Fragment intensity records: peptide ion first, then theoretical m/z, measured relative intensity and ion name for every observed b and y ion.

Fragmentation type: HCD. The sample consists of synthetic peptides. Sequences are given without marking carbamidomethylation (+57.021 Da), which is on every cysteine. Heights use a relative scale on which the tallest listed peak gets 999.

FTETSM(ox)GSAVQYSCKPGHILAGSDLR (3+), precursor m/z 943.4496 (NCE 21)
1290.613   200 y24 2+, 1271.073   599 b24 2+, 1226.091   200 y23 2+, 1175.568   400 y22 2+, 1135.622   100 y11, 1132.052   300 y21 2+, 1058.534   500 y20 2+, 986.507   200 y18 2+,
950.989   200 y17 2+, 901.454   300 y16 2+, 837.425   200 y15 2+, 755.893   100 y14 2+, 568.315   100 y11 2+, 288.203   999 y2, 249.123   200 b2

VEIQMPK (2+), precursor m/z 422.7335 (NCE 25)
745.391   569 y6, 616.349   999 y5, 503.265   140 y4, 470.261   20 b4, 375.206   150 y3, 342.202   30 b3, 308.678   40 y5 2+, 244.166   240 y2,
229.118   480 b2, 147.113   20 y1

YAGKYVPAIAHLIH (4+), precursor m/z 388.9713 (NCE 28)
871.515   90 y8, 850.446   10 b8, 774.462   120 y7, 703.425   160 y6, 682.356   50 b6, 642.859   100 b12 2+, 590.341   240 y5, 583.287   150 b5,
567.327   20 y10 2+, 519.304   270 y4, 485.795   60 y9 2+, 463.938   220 y13 3+, 440.259   100 y12 3+, 436.261   999 y8 2+, 428.908   140 b12 3+, 421.252   70 y11 3+,
387.735   180 y7 2+, 382.245   120 y3, 352.216   110 y6 2+, 341.682   20 b6 2+, 295.674   120 y5 2+, 291.176   390 y8 3+, 269.161   130 y2, 260.156   110 y4 2+,
235.147   120 y6 3+, 235.108   160 b2, 156.077   509 y1

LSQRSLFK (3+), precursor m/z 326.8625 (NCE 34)
778.457   30 y6, 650.398   110 y5, 572.315   999 b5, 494.297   50 y4, 485.283   170 b4, 433.248   300 y7 2+, 389.732   60 y6 2+, 294.181   340 y2,
286.661   20 b5 2+, 243.145   10 b4 2+, 201.123   90 b2, 147.113   799 y1

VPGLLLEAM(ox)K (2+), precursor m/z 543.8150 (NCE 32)
987.554   100 y9, 890.502   270 y8, 833.480   70 y7, 793.482   10 b8, 722.445   10 b7, 720.396   200 y6, 607.312   200 y5, 494.281   999 y9 2+,
480.318   20 b5, 367.234   30 b4, 365.185   90 y3, 294.148   50 y2, 254.150   50 b3, 197.128   70 b2, 147.113   40 y1

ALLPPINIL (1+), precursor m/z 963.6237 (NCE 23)
832.529   140 b8, 779.503   80 y7, 719.445   70 b7, 666.419   999 y6, 605.402   60 b6, 569.366   20 y5, 395.265   30 b4, 298.213   10 b3